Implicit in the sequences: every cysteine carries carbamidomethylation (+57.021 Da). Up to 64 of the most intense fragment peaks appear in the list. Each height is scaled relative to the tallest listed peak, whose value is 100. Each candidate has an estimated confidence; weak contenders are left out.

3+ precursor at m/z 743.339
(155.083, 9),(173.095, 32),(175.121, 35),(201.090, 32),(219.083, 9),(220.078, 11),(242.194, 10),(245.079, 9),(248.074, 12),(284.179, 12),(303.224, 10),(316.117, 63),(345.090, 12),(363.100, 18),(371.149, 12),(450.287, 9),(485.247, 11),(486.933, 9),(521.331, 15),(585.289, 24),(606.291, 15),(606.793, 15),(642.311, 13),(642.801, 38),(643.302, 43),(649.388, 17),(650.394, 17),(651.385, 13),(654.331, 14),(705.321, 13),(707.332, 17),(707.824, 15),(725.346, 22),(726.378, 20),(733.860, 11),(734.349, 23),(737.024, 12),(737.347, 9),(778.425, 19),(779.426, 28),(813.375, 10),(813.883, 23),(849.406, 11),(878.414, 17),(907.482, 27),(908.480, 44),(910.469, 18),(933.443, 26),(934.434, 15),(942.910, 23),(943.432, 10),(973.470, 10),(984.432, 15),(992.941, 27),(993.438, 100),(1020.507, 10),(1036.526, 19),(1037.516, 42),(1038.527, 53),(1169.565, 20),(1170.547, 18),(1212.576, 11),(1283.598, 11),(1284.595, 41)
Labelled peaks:
284.179,y2+
654.331,y6+
973.470,y9+
606.291,y11++
813.883,y15++
849.406,y16++
933.443,y18++
248.074,b2+
363.100,b3+
345.090,b3-H2O+
220.078,a2+
606.793,y11++ 13C
Rank 1: CSDPAASEAQTHTAFPTGDHK
Conf.: 90%
PTMs: only the fixed ones; Chemical formula: C92H138N28O35S; Monoisotopic mass: 2226.9600 Da; Explained intensity: 13%; Backbone bonds with an ion: 8 of 20; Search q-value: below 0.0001; From protein: Junctional cadherin 5-associated protein (JCAD, Q9P266); Position in protein: 722-742; Stretches of unproven order: C1-S2, P4-A5, S7-Q10, T11-H12, T13-F15, P16-D19, H20-K21

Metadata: Derived from Homo sapiens. The sample: strain: HK-2; material: cells; treatment: sodium oxalate. The protease here was trypsin. The mass spectrometer used was Q Exactive, with HCD as the fragmentation method.